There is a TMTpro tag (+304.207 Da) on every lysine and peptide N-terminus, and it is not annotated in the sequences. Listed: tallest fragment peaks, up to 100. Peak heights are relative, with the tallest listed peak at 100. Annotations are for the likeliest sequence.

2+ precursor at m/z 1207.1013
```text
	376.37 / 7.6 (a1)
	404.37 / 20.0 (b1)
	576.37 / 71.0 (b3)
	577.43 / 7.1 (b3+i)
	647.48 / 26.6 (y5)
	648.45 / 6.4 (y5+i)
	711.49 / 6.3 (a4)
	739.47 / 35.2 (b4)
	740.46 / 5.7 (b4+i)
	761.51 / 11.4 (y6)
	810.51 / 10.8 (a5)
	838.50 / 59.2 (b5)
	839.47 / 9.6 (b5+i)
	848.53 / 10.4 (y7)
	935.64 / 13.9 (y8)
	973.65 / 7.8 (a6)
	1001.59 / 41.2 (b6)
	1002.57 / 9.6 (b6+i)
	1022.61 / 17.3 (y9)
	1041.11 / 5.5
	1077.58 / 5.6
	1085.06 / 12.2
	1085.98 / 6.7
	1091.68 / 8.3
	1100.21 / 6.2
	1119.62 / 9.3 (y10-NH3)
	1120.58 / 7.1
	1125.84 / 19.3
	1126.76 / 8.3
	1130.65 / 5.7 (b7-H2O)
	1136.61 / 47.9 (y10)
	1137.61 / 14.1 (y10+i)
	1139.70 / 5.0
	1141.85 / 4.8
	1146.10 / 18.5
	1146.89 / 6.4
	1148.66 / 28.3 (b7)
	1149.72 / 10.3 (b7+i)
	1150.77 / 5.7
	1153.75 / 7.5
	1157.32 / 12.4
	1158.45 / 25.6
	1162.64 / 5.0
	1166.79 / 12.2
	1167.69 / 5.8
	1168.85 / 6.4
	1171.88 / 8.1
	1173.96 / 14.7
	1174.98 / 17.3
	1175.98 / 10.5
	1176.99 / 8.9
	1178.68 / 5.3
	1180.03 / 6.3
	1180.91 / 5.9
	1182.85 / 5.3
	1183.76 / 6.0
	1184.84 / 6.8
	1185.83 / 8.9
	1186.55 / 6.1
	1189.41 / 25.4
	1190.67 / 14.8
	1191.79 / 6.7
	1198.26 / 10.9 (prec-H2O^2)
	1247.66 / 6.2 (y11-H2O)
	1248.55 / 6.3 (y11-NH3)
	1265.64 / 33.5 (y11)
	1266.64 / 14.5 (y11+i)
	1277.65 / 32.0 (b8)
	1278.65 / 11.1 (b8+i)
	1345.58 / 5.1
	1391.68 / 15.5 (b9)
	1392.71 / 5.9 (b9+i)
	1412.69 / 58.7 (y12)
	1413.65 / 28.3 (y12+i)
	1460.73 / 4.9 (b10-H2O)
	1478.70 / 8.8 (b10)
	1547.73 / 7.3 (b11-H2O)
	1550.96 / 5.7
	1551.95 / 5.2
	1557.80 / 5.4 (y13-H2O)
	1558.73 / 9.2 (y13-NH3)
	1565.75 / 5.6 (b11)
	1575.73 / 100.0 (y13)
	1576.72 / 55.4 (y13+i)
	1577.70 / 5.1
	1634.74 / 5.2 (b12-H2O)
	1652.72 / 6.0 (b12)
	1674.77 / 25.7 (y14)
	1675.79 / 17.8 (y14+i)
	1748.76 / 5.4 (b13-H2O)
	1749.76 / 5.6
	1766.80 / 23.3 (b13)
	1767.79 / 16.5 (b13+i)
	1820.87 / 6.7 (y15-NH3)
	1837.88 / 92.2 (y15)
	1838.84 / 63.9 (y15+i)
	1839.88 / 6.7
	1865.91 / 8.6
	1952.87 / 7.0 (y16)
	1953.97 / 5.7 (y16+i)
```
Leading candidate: VGDYVYFENSSSNPYLVR (prob. 99%)
Mods: only the fixed ones; Molecular formula: C104[13C]7H162N24[15N]2O34; Precursor mass error: -1.7 ppm; Backbone bonds with an ion: 13 of 17; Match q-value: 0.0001; Species: Homo sapiens; Residues whose order the peaks leave open: P14-R18

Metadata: The sample originates from Homo sapiens. Trypsin digestion with RapiGest, TMTpro 16plex labelling, C18 SPE, Accucore150 column 180 min gradient, Orbitrap Fusion Lumos, MS3 TMT with real-time search. Experimental condition: strain: HEK293T; material: cultured cells; extract: AHA-labelled newly synthesized proteins, streptavidin enrichment. The proteins underwent trypsin digestion. Mass spectrometer: Orbitrap Fusion Lumos. Fragmentation method: CID. Expect fragment mass errors of up to 0.5 m/z.